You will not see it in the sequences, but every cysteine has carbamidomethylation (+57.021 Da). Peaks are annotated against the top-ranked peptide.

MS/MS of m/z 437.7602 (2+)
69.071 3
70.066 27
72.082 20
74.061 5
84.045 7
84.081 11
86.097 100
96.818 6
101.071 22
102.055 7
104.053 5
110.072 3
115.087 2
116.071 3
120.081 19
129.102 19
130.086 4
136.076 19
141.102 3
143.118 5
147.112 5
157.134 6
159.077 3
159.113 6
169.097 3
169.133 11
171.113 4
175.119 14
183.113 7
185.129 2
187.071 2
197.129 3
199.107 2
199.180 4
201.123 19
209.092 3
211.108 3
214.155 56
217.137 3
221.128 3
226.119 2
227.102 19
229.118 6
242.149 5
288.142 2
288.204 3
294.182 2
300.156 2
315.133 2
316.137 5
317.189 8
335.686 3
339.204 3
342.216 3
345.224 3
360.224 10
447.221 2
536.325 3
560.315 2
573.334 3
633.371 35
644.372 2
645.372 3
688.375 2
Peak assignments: none
Proposed sequence: unassigned
Precursor neutral mass: 873.506 Da

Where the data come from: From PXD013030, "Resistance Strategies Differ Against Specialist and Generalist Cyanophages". Digested with trypsin. Which instrument and fragmentation? Q Exactive and HCD.